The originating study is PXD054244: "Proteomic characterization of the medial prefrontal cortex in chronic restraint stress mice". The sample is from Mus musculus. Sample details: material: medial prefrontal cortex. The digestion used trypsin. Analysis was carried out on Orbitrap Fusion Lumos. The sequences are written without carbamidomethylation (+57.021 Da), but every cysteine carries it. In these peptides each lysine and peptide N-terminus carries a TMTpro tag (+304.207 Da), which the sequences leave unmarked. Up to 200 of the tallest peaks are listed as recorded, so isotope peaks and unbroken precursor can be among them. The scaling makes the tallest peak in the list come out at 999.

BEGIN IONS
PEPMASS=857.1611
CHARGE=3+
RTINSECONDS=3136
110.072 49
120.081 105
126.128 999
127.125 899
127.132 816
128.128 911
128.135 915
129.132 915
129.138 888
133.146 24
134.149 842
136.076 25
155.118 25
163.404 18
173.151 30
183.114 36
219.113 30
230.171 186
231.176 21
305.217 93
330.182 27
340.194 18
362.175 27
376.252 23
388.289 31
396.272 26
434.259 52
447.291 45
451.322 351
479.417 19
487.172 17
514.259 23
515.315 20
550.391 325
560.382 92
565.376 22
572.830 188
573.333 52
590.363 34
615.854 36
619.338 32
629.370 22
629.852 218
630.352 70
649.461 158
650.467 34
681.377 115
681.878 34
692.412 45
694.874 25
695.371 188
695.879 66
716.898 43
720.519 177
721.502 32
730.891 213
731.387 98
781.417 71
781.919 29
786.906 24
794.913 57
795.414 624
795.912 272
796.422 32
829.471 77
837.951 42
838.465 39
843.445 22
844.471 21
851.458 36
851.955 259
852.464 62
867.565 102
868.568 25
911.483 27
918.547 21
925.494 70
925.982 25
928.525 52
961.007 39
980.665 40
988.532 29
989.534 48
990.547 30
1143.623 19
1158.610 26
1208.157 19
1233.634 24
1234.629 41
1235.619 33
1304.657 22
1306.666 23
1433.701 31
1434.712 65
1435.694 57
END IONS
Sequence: EKYDNMAELFAVVK
Confidence: confident
Calculated mass: 2568.4443 Da | Mass error: +6.7 ppm | Intensity explained: 82% | Bonds covered: 12 of 13 | Protein: Vacuolar protein sorting-associated protein 28 homolog (Vps28, Q9D1C8) | Location: 34-47
Annotation:
* 126.13 = reporter ion
* 128.14 = reporter ion
* 129.13 = reporter ion
* 128.13 = reporter ion
* 127.13 = reporter ion
* 129.14 = reporter ion
* 134.15 = reporter ion
* 127.13 = reporter ion
* 795.41 = b8(2+)
* 451.32 = y1
* 550.39 = y2
* 795.91 = b8(2+) 13C
* 851.96 = b9(2+)
* 629.85 = b5(2+)
* 730.89 = b7(2+)
* 695.37 = b6(2+)
* 572.83 = b4(2+)
* 649.46 = y3
* 120.08 = imm(F)
* 867.57 = y5
* 731.39 = b7(2+) 13C
* 305.22 = whole tag
* 630.35 = b5(2+) 13C
* 925.49 = b10(2+)
* 695.88 = b6(2+) 13C
* 852.46 = b9(2+) 13C
* 573.33 = b4(2+) 13C
* 434.26 = b1
* 961.01 = b11(2+)
* 650.47 = y3 13C
* 219.11 = FA internal
* 136.08 = imm(Y)
* 868.57 = y5 13C
* 786.91 = b8-NH3(2+)
* 133.15 = reporter ion
* 843.45 = b9-NH3(2+)
* 515.32 = b3(2+)